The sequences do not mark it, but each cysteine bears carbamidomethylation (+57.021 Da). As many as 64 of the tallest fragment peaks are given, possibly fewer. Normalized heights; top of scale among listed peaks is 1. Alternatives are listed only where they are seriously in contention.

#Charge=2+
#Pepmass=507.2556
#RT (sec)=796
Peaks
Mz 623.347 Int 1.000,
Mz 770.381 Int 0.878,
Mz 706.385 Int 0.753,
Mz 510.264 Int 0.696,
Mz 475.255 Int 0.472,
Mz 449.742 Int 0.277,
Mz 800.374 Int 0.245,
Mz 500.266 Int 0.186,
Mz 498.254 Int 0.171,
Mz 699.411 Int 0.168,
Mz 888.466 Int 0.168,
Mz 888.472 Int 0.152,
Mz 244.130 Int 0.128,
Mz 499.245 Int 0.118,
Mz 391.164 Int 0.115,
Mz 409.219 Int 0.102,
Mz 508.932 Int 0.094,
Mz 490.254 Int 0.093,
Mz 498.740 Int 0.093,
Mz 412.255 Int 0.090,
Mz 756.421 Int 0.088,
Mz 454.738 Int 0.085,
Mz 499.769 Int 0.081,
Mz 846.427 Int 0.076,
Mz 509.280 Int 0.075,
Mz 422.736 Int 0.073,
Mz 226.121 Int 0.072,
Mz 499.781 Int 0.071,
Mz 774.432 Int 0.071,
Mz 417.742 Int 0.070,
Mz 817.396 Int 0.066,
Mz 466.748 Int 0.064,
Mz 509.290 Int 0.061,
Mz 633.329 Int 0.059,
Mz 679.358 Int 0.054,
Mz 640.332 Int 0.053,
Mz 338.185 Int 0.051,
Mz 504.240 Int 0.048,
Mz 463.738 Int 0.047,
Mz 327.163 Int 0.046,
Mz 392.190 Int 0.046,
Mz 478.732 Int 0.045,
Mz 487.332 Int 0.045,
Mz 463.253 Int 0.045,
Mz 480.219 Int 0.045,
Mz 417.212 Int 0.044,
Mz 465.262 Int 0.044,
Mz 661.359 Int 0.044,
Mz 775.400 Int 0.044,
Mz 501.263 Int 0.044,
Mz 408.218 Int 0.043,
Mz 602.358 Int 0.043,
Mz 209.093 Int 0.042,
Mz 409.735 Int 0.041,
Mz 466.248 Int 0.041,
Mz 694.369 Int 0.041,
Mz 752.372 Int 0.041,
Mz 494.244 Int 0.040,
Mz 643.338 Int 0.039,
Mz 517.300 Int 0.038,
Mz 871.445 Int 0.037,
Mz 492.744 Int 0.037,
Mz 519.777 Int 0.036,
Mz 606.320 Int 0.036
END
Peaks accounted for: 338.185 is y(2) +YR, 409.219 is y(3) +A, 510.264 is y(4) +T, 623.347 is y(5) +I, 770.381 is y(6) +M(ox), 449.742 is y(7)²⁺ +K, 244.130 is b(2) +DK, 391.164 is b(3) +M(ox), 504.240 is b(4) +I, 392.190 is y(3)-NH3, 606.320 is y(5)-NH3, 706.385 is y(6)-CH4SO, 752.372 is y(6)-H2O, 417.742 is y(7)-CH4SO²⁺, 226.121 is b(2)-H2O, 327.163 is b(3)-CH4SO, 475.255 is precursor-CH4SO²⁺, 498.254 is precursor-H2O²⁺, 498.740 is precursor-NH3²⁺
Candidates, best first:
  DKM(ox)ITAYR [0.99]
Calculated mass: 1012.5012 Da; Precursor error: -4.5 ppm; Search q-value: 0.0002; Precursor neutral mass: 1012.497 Da

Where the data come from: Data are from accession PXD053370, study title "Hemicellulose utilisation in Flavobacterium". The analysed material came from Flavobacterium sp. F52. Conditions of this sample: material: whole cells; medium: minimal A medium with glucose. Proteolytic enzyme: trypsin. These spectra were measured on Orbitrap Fusion.